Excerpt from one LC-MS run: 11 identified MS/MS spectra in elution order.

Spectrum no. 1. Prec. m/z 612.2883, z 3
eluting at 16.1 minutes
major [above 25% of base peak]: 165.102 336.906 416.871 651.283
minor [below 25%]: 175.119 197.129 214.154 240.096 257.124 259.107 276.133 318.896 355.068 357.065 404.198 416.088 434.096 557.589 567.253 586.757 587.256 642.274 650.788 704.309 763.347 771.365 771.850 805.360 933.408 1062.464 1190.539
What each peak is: 175.119 = y1; 567.253 = y5; 704.309 = y6; 805.360 = y7; 933.408 = y8; 1062.464 = y9; 1190.539 = y10; 276.133 = b2; 404.198 = b3; 586.757 = y10-H2O 2+; 587.256 = y10-NH3 2+; 650.788 = y11-H2O 2+; 651.283 = y11-NH3 2+; 771.365 = y13-H2O 2+; 771.850 = y13-NH3 2+; 259.107 = b2-NH3; 257.124 = int QQ
Ranking:
* FQQIQQEQTHSSMSR (confidence 99%)
Mass error: +0.2 ppm

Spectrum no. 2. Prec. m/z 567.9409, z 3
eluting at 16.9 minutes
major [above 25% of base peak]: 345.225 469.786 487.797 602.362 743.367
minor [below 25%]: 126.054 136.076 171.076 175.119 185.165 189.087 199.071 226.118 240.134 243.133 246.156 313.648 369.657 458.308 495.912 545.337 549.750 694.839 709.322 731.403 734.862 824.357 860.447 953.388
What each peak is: 175.119 = y1; 246.156 = y2; 345.225 = y3; 458.308 = y4; 545.337 = y5; 602.362 = y6; 731.403 = y7; 860.447 = y8; 694.839 = y12 2+; 743.367 = y13 2+; 495.912 = y13 3+; 199.071 = b2-H2O; 709.322 = b6-H2O; 824.357 = b7-H2O; 953.388 = b8-H2O; 189.087 = a2; 226.118 = int PQ
Ranking:
* ESPQREDEEGSLVAR (confidence 99%)
Mass error: +2.5 ppm

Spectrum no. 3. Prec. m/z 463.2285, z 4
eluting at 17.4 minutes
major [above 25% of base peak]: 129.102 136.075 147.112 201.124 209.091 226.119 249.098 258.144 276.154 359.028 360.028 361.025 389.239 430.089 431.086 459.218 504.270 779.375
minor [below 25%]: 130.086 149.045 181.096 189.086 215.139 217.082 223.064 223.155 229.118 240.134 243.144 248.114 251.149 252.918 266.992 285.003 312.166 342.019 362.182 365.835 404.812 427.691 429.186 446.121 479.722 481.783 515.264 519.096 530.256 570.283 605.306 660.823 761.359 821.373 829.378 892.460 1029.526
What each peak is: 147.112 = y1; 276.154 = y2; 389.239 = y3; 504.270 = y4; 605.306 = y5; 779.375 = y7; 892.460 = y8; 1029.526 = y9; 515.264 = y9 2+; 660.823 = y11 2+; 243.144 = b2; 459.218 = b4; 530.256 = b5; 821.373 = b7; 479.722 = b8 2+; 129.102 = y1-H2O; 130.086 = y1-NH3; 258.144 = y2-H2O; 761.359 = y7-H2O; 570.283 = y10-H2O 2+; 226.119 = b2-NH3; 312.166 = b3-H2O; 189.086 = int ST; 201.124 = int IS; 217.082 = int SE; 223.155 = int HI-CO; 229.118 = int DI; 251.149 = int HI; 429.186 = int YQH; 136.075 = imm Y
Ranking:
* NKSEAYQHISSTDIEK (confidence 99%)
Mass error: -0.3 ppm

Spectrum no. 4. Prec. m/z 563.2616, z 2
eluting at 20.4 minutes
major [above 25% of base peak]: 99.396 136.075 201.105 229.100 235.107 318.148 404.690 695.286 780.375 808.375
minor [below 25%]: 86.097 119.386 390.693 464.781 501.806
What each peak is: 318.148 = y3; 235.107 = b2; 695.286 = b6; 808.375 = b7; 404.690 = b7 2+; 780.375 = a7; 201.105 = int PM-CO; 229.100 = int PM; 86.097 = imm L/I; 136.075 = imm Y
Ranking:
* YAAHHDLPMA (confidence 90%)
Mass error: +1.2 ppm

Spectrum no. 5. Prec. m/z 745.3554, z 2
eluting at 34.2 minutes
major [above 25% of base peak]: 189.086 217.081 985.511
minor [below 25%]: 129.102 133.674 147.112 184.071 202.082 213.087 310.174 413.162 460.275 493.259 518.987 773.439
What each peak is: 147.112 = y1; 460.275 = y4; 773.439 = y7; 985.511 = y9; 493.259 = y9 2+; 217.081 = b2; 129.102 = y1-H2O; 189.086 = a2; 184.071 = int NS-H2O; 202.082 = int NS; 213.087 = int PD; 413.162 = int PDAE
Ranking:
* SENSSPDAEIAELK (confidence 90%)
Mass error: +1.3 ppm

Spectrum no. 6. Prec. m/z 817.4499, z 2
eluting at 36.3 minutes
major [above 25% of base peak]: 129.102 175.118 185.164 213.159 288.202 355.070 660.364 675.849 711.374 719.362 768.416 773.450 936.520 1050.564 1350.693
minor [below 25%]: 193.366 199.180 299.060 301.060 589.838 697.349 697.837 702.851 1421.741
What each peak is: 175.118 = y1; 288.202 = y2; 660.364 = y6; 773.450 = y7; 936.520 = y8; 1050.564 = y9; 589.838 = y10 2+; 1350.693 = y12; 675.849 = y12 2+; 1421.741 = y13; 711.374 = y13 2+; 213.159 = b2; 702.851 = y13-NH3 2+; 185.164 = a2
Ranking:
* VLAGDKNYITAAELR (confidence 99%)
Mass error: +1.1 ppm

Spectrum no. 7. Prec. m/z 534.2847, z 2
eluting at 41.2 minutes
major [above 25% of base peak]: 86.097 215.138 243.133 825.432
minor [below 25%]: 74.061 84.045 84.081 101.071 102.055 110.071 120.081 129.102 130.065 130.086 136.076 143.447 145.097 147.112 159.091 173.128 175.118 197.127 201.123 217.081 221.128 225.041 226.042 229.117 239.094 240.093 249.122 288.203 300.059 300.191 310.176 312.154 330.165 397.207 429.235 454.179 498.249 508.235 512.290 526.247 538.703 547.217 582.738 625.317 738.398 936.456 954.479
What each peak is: 147.112 = y1; 310.176 = y2; 397.207 = y3; 526.247 = y4; 625.317 = y5; 738.398 = y6; 825.432 = y7; 954.479 = y8; 243.133 = b2; 330.165 = b3; 129.102 = y1-H2O; 130.086 = y1-NH3; 508.235 = y4-H2O; 936.456 = y8-H2O; 312.154 = b3-H2O; 215.138 = a2; 173.128 = int SL-CO; 201.123 = int SL; 217.081 = int ES; 229.117 = int VE; 300.191 = int SLV; 429.235 = int ESLV; 84.045 = imm E-H2O; 84.081 = imm K-NH3; 86.097 = imm L/I; 102.055 = imm E; 136.076 = imm Y
Ranking:
* LESLVESYK (confidence 99%)
Mass error: +0.2 ppm

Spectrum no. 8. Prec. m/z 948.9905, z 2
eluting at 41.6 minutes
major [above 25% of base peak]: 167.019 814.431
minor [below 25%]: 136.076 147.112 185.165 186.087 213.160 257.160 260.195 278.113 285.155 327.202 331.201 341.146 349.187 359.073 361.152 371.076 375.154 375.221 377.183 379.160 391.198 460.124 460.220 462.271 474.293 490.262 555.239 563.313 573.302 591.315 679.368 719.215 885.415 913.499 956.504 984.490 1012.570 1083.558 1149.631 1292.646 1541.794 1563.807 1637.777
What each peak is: 147.112 = y1; 260.195 = y2; 375.221 = y3; 474.293 = y4; 814.431 = y7; 913.499 = y8; 1012.570 = y9; 1149.631 = y10; 1541.794 = y14; 186.087 = b3; 285.155 = b4; 885.415 = b10; 984.490 = b11; 1083.558 = b12; 1637.777 = b17; 257.160 = a4; 341.146 = int PNE; 555.239 = int PNEVD
Ranking:
* AGGVASGFTHVVPNEVDIK (confidence 99%)
Mass error: -4.0 ppm

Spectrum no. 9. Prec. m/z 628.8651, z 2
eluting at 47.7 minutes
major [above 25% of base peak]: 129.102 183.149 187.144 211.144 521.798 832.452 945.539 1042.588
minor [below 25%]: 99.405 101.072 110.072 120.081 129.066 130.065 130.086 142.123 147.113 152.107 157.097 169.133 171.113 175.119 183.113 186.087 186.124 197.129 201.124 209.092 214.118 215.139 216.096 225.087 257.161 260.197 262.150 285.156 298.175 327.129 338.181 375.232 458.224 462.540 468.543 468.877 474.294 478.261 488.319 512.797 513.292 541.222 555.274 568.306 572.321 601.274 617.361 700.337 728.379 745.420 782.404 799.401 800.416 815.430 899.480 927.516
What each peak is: 175.119 = y1; 262.150 = y2; 375.232 = y3; 488.319 = y4; 617.361 = y5; 745.420 = y6; 832.452 = y7; 945.539 = y8; 1042.588 = y9; 521.798 = y9 2+; 572.321 = y10 2+; 215.139 = b2; 815.430 = y7-NH3; 512.797 = y9-H2O 2+; 197.129 = b2-H2O; 187.144 = a2; 183.113 = int LS-H2O; 183.149 = int PL-CO; 201.124 = int LS; 211.144 = int PL; 216.096 = int SQ; 298.175 = int PLS; 458.224 = int LSQE; 555.274 = int PLSQE; 101.072 = imm Q
Ranking:
* LTPLSQEIISR (confidence 99%)
Mass error: +1.6 ppm

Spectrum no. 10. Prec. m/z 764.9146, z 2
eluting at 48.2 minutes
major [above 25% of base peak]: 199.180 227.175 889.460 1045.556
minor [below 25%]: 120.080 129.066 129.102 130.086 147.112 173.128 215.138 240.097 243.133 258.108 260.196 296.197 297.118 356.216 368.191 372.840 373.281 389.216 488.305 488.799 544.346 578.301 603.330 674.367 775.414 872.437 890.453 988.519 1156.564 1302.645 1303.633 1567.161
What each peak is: 147.112 = y1; 260.196 = y2; 373.281 = y3; 488.305 = y4; 603.330 = y5; 674.367 = y6; 775.414 = y7; 889.460 = y8; 988.519 = y9; 1045.556 = y10; 1302.645 = y12; 227.175 = b2; 356.216 = b3; 1156.564 = b11; 129.102 = y1-H2O; 130.086 = y1-NH3; 872.437 = y8-NH3; 578.301 = y11-H2O 2+; 199.180 = a2; 215.138 = int LE-CO; 240.097 = int EQ-H2O; 243.133 = int LE; 258.108 = int EQ
Ranking:
* LLEQGVNTADDLLK (confidence 99%)
Mass error: +0.1 ppm

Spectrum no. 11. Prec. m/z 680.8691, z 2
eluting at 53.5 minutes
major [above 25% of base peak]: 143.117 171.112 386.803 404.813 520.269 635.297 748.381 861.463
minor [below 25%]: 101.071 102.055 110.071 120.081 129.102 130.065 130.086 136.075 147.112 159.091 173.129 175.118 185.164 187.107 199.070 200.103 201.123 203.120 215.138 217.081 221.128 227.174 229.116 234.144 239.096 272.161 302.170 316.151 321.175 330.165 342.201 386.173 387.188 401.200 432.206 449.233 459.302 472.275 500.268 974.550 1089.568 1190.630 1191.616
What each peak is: 147.112 = y1; 234.144 = y2; 321.175 = y3; 449.233 = y4; 520.269 = y5; 635.297 = y6; 748.381 = y7; 861.463 = y8; 974.550 = y9; 1089.568 = y10; 1190.630 = y11; 171.112 = b2; 272.161 = b3; 387.188 = b4; 500.268 = b5; 129.102 = y1-H2O; 130.086 = y1-NH3; 432.206 = y4-NH3; 143.117 = a2; 472.275 = a5; 173.129 = int VT-CO; 199.070 = int TD-H2O; 200.103 = int AQ; 201.123 = int VT; 217.081 = int TD; 227.174 = int LL; 229.116 = int DL; 316.151 = int VTD; 330.165 = int TDL; 342.201 = int DLL; 101.071 = imm Q
Ranking:
* AVTDLLLDAQSSK (confidence 99%)
Mass error: -0.7 ppm

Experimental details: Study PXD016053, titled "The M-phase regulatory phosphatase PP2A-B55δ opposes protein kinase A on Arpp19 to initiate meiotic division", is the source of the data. Taxonomy: Xenopus laevis. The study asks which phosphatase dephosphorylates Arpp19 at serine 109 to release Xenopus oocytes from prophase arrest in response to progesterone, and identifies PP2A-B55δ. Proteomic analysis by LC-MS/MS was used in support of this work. Enzyme: trypsin. MS/MS acquired on Q Exactive Plus.